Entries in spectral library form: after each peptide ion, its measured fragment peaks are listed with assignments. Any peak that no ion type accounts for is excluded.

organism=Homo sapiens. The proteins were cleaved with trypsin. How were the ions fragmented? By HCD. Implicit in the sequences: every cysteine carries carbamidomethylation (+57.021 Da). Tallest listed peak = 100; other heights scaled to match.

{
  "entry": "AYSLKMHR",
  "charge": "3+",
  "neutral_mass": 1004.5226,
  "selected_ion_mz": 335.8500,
  "ms2": [[110.072, 6.2, "immonium H"], [136.076, 100.0, "immonium Y"], [175.119, 23.4, "y1"], [207.113, 37.1, "a2"], [269.106, 3.5, "internal MH"], [277.647, 13.2, "y4-NH3²⁺"], [286.162, 6.3, "y4²⁺"], [312.177, 14.6, "y2"], [386.216, 16.8, "y6²⁺"], [443.220, 31.2, "y3"], [467.750, 5.3, "y7²⁺"], [571.313, 35.7, "y4"]]
}
Posterior probability: 90%

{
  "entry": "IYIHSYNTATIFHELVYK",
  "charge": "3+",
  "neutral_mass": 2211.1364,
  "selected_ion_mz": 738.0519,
  "ms2": [[110.072, 48.1, "immonium H"], [120.081, 26.1, "immonium F"], [129.102, 47.4, "y1-H2O"], [130.087, 26.1, "y1-NH3"], [136.076, 66.5, "immonium Y"], [147.113, 44.7, "y1"], [225.098, 13.4, "internal HS"], [249.160, 78.8, "a2"], [251.150, 20.6, "internal IH"], [277.155, 100.0, "b2"], [310.176, 54.1, "y2"], [394.718, 25.7, "y6²⁺"], [409.243, 13.0, "y3"], [468.253, 36.0, "y7²⁺"], [487.742, 17.4, "b8-H2O²⁺"], [522.327, 14.0, "y4"], [524.793, 13.8, "y8²⁺"], [573.782, 23.9, "b10-H2O²⁺"], [575.318, 16.4, "y9²⁺"], [582.788, 12.1, "b10²⁺"], [608.311, 51.2, "y15³⁺"], [646.003, 25.3, "y16³⁺"], [646.339, 34.2, "y16³⁺ 13C"], [651.376, 25.3, "y5"], [700.358, 18.7, "y17³⁺"], [700.696, 34.3, "y17³⁺ 13C"], [732.048, 17.1, "p-H2O³⁺"], [732.382, 26.0, "p-NH3³⁺"], [788.431, 47.5, "y6"], [843.433, 50.1, "y14²⁺"], [845.913, 33.8, "b14²⁺"], [891.436, 13.9, "b7"], [902.461, 31.9, "b15²⁺"], [902.959, 50.0, "y15-H2O²⁺"], [911.961, 73.0, "y15²⁺"], [935.500, 73.1, "y7"], [952.001, 19.2, "b16²⁺"], [968.501, 25.7, "y16²⁺"], [992.482, 12.6, "b8"], [1048.581, 25.3, "y8"], [1063.517, 13.2, "b9"], [1146.558, 22.8, "b10-H2O"], [1149.628, 42.4, "y9"], [1164.571, 19.0, "b10"], [1220.667, 14.2, "y10"]]
}
Posterior probability: 99%

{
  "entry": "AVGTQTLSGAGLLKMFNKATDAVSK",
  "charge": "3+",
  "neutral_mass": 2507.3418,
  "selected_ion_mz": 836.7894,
  "ms2": [[120.082, 4.7, "immonium F"], [129.103, 40.7, "y1-H2O"], [130.087, 9.9, "y1-NH3"], [141.066, 14.4, "internal GT-H2O"], [143.118, 100.0, "a2"], [147.113, 10.4, "y1"], [159.077, 18.9, "internal GT"], [171.113, 49.7, "b2"], [187.144, 4.8, "internal TL-CO"], [212.103, 18.4, "internal TQ-H2O"], [215.140, 5.6, "internal TL"], [216.135, 10.2, "y2-H2O"], [228.134, 13.1, "b3"], [230.114, 17.1, "internal TQ"], [234.145, 39.6, "y2"], [240.135, 9.4, "internal VGT-H2O"], [242.187, 5.1, "internal LK"], [258.146, 9.6, "internal VGT"], [288.118, 4.3, "internal ATD"], [311.172, 13.7, "b4-H2O"], [329.183, 13.6, "b4"], [333.214, 16.6, "y3"], [386.204, 9.2, "internal VGTQ"], [388.182, 9.7, "internal GTQT"], [404.252, 58.3, "y4"], [439.231, 12.0, "b5-H2O"], [519.279, 11.3, "y5"], [540.279, 8.9, "b6-H2O"], [620.325, 10.2, "y6"], [653.366, 4.4, "b7-H2O"], [691.366, 18.7, "y7"], [819.467, 4.8, "y8"], [919.499, 4.5, "y18²⁺"], [933.505, 5.6, "y9"], [1026.569, 13.5, "y20²⁺"], [1080.573, 15.0, "y10"], [1211.615, 22.2, "y11"], [1339.707, 8.6, "y12"], [1340.709, 11.0, "y12 13C"], [1452.797, 5.0, "y13"]]
}
Posterior probability: 99%

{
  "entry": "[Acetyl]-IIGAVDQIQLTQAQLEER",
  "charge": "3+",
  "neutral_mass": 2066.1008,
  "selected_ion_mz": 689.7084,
  "ms2": [[128.107, 10.8, "a1"], [156.101, 6.2, "b1"], [158.092, 6.9, "y1-NH3"], [171.113, 33.8, "internal IG"], [175.119, 36.3, "y1"], [215.102, 5.5, "internal VD"], [228.134, 7.1, "internal GAV"], [230.113, 7.7, "internal TQ"], [242.150, 38.1, "internal QI"], [244.092, 36.4, "internal DQ"], [269.186, 38.3, "b2"], [304.162, 32.3, "y2"], [326.208, 74.6, "b3"], [343.160, 28.9, "internal VDQ"], [357.176, 10.4, "internal DQI"], [397.244, 39.0, "b4"], [433.203, 35.0, "y3"], [456.245, 11.9, "internal VDQI"], [496.310, 9.3, "b5"], [546.287, 40.0, "y4"], [657.328, 10.4, "y5-NH3"], [674.347, 46.9, "y5"], [745.383, 100.0, "y6"], [873.449, 63.5, "y7"], [974.491, 83.6, "y8"], [1087.575, 55.7, "y9"], [1198.618, 30.6, "y10-NH3"], [1215.645, 50.0, "y10"]]
}
Posterior probability: 99%